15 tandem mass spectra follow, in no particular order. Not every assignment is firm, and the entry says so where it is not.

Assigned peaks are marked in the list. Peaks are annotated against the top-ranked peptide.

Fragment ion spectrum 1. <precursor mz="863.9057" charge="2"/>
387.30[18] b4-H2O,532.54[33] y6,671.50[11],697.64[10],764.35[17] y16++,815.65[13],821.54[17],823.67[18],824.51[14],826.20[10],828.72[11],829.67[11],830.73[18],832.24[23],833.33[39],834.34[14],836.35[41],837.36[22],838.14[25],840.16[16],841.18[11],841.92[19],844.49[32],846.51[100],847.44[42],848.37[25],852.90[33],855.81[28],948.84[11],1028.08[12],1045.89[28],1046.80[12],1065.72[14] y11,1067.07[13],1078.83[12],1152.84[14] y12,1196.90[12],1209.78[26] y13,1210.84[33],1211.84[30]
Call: EAGM(ox)IGSTM(ox)DAVGGGLTK - 90%
Bonds covered: 5 of 17

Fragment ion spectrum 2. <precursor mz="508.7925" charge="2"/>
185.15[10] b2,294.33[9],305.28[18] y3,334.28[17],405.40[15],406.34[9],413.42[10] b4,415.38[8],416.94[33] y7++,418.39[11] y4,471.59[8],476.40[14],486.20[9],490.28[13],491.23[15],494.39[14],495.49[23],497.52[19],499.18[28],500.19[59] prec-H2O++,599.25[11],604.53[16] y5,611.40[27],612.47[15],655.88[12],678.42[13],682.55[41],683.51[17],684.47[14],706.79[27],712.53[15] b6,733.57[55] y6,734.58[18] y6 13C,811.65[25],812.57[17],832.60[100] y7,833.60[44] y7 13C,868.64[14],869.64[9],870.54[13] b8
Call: ALVEWISAK - 99%
Bonds covered: 6 of 8

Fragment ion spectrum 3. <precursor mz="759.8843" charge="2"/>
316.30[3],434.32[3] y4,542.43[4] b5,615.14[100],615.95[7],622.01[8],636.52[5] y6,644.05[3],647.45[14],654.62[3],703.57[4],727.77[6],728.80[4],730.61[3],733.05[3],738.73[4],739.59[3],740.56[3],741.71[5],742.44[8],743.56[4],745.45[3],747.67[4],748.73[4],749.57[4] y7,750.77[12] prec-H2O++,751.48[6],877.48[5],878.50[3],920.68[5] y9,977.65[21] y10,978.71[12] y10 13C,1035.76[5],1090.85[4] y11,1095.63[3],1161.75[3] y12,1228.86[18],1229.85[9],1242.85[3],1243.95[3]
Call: EVEAIGGNIMASATR - 99%
Bonds covered: 7 of 14

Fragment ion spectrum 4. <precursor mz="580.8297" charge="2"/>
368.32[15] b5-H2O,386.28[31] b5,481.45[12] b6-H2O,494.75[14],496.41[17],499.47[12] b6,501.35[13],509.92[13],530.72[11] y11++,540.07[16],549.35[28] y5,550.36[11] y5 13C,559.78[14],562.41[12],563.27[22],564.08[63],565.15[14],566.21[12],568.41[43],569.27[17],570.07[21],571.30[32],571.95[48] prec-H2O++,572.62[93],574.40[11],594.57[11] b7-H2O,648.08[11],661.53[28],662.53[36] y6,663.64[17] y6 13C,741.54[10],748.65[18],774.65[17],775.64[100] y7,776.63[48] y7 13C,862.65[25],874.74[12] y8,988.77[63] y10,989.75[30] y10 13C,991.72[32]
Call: TAGGVLLTDSVK - 99%
Bonds covered: 6 of 11

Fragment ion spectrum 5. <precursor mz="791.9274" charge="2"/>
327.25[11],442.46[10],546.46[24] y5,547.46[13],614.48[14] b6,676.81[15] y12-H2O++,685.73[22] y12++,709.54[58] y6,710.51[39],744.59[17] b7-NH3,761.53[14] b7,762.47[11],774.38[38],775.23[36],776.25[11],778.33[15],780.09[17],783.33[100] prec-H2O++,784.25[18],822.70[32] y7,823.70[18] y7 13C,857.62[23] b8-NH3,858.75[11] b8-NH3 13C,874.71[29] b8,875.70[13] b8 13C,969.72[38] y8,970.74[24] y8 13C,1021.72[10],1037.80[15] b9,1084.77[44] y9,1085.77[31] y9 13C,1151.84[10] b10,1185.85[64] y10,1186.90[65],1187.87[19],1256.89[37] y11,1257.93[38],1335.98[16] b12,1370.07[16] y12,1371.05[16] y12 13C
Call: VNLATDFLYNALTK - 99%
Bonds covered: 10 of 13

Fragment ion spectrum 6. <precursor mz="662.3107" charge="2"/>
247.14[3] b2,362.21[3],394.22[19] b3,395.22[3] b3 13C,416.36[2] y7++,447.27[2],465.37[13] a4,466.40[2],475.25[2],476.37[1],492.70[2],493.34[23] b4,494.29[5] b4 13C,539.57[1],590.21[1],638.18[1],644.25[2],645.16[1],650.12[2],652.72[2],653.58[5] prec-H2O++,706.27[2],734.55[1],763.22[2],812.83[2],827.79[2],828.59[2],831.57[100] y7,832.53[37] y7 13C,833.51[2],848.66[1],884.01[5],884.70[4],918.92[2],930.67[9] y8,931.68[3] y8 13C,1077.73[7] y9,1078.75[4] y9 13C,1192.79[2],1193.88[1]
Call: MDFVPEESEIK - 99%
Bonds covered: 3 of 10

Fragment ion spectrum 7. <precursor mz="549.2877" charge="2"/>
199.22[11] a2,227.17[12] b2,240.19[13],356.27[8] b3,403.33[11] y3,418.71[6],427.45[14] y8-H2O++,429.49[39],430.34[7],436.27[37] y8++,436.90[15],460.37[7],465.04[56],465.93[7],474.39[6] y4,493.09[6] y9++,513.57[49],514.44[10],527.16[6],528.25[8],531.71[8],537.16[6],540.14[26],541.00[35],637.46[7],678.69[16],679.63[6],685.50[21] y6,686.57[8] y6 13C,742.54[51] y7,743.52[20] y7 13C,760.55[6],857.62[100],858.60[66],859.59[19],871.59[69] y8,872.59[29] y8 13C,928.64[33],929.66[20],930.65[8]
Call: LIEGPNANNR - 99%
Bonds covered: 6 of 9

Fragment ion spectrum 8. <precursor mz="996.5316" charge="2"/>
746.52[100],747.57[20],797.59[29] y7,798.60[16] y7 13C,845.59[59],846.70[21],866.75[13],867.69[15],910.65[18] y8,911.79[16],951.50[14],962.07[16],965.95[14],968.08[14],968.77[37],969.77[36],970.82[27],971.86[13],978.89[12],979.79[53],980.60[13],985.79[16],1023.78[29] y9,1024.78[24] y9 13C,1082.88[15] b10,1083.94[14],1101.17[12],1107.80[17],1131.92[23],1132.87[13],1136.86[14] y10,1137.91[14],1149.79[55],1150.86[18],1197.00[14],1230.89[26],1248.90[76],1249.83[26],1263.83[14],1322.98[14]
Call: LVEIESGQILIDGYDISK - 60%

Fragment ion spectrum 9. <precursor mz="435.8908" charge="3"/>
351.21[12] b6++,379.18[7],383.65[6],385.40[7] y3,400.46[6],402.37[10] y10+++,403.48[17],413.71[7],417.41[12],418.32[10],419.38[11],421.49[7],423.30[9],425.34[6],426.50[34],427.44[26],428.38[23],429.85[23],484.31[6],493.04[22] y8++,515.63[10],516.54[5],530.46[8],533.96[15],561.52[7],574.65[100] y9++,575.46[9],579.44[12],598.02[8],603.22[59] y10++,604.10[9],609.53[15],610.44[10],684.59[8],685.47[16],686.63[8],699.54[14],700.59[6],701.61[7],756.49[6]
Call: TGYEIHGYLPR - 95%
Bonds covered: 5 of 10

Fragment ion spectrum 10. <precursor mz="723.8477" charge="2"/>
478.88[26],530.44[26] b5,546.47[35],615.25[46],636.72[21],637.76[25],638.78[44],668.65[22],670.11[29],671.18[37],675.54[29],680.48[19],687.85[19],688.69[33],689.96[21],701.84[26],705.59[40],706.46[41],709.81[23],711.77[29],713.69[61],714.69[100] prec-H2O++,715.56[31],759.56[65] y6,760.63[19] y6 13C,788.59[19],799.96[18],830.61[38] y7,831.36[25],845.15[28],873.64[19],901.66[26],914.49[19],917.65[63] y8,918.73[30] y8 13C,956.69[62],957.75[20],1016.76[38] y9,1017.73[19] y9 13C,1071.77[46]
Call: ESDVVSAPDWSVR - 90%
Bonds covered: 4 of 12

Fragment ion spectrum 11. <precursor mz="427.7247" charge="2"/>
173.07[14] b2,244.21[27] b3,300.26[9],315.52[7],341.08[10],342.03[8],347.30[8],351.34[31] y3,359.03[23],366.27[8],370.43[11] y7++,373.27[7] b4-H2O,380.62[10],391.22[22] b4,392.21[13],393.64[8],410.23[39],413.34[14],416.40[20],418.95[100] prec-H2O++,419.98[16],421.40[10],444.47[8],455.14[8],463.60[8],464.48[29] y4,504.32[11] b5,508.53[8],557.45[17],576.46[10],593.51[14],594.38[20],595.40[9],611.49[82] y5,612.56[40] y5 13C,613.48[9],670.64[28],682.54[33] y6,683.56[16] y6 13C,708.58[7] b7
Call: DGAFLGFK - 99%
Bonds covered: 6 of 7

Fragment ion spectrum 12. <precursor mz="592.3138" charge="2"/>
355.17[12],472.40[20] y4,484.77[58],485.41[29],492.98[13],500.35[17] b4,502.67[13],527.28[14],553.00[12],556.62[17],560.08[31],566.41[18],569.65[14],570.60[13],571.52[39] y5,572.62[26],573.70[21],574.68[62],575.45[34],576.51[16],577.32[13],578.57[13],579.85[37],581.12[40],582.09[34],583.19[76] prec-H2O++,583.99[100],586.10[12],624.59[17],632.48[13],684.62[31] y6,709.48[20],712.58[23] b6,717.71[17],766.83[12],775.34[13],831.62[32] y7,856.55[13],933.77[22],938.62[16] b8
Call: NTHFIVPEAR - 99%
Bonds covered: 5 of 9

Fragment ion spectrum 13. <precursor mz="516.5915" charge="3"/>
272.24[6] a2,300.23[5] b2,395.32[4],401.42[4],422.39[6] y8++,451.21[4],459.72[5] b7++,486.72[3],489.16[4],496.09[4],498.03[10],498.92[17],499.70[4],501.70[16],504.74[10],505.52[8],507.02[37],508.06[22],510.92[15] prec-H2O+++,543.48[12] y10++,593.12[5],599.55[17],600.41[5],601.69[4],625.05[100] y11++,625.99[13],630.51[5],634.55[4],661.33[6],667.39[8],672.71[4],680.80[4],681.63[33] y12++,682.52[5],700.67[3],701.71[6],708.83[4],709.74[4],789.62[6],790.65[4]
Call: WLYNQGRPADAEK - 99%
Bonds covered: 5 of 12

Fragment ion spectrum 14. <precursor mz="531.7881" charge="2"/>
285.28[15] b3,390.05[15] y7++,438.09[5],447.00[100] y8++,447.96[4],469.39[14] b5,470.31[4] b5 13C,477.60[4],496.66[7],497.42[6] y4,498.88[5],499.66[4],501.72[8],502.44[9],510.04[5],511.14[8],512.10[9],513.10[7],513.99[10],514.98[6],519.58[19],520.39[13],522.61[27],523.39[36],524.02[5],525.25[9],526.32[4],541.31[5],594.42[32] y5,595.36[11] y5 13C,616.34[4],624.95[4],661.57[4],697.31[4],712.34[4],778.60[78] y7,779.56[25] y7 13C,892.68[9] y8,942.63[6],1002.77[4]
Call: AVNPSPPPQR - 99%
Bonds covered: 4 of 9

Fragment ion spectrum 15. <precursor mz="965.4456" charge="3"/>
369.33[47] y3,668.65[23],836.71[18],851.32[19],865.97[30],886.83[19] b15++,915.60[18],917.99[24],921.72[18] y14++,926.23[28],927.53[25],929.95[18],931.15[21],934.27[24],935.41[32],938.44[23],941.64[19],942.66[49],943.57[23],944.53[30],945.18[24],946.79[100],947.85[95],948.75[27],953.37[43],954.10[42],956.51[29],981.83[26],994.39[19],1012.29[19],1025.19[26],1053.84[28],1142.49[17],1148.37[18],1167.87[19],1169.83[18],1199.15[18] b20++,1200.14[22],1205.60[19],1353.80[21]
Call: VPSTPVEMVLDYYNYDYEFAEPPR - 60%

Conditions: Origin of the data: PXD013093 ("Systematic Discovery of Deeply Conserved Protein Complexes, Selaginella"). Origin (species): Selaginella moellendorffii. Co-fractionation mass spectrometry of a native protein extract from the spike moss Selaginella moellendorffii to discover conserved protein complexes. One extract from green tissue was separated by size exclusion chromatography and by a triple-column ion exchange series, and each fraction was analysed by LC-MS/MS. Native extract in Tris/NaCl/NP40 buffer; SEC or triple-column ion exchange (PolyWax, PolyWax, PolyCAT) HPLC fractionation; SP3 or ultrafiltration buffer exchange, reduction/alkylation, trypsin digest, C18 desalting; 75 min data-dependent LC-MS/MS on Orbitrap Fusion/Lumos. Enzyme used for proteolysis: trypsin. Data were collected on Orbitrap Fusion Lumos. Expect fragment mass errors of up to 0.5 m/z.